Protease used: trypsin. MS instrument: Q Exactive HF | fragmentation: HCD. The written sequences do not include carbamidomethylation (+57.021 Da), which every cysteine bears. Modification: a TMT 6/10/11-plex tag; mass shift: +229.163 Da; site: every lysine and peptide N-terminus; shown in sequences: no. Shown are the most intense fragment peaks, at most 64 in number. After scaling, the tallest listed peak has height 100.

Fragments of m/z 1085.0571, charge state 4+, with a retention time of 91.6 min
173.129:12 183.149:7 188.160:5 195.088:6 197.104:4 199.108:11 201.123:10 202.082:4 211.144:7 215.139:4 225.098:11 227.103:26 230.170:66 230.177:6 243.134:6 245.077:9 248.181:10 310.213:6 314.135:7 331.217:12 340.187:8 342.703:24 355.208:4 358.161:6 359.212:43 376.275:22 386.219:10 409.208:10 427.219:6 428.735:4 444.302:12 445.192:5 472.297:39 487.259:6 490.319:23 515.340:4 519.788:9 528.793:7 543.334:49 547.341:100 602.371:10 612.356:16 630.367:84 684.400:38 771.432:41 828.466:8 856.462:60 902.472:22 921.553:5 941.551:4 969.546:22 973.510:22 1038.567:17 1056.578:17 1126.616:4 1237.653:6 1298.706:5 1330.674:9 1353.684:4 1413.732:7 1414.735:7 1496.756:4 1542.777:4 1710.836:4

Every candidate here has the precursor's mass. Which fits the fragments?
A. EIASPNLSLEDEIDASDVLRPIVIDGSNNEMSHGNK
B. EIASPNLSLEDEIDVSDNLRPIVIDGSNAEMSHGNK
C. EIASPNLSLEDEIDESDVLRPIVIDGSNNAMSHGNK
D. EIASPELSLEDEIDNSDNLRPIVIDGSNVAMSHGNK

The answer is EIASPELSLEDEIDNSDNLRPIVIDGSNVAMSHGNK, option D. How many b and y ions does each candidate match? 12 for A, 12 for B, 15 for C and 21 for D.

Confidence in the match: 99%
Identified fragments:
376.28: y1
490.32: y2
547.34: y3
684.40: y4
342.70: y4²⁺
771.43: y5
386.22: y5²⁺
902.47: y6
973.51: y7
487.26: y7²⁺
1330.67: y11
359.21: b1
472.30: b2
543.33: b3
630.37: b4
856.46: b6
969.55: b7
1056.58: b8
1298.71: b10
1413.73: b11
1542.78: b12
612.36: b4-H2O
1038.57: b8-H2O
331.22: a1
444.30: a2
515.34: a3
602.37: a4
828.47: a6
941.55: a7
173.13: internal LS-CO
183.15: internal PI-CO
195.09: internal HG
197.10: internal SH-CO
199.11: internal PE-CO
201.12: internal LS
202.08: internal NS
211.14: internal PI
215.14: internal EL-CO
225.10: internal SH
227.10: internal PE
243.13: internal EL
245.08: internal ED
310.21: internal PIV
314.14: internal SPE
340.19: internal PEL
358.16: internal LED
427.22: internal SPEL
445.19: internal SLED
230.17: tag ion
1414.74: b11 iso1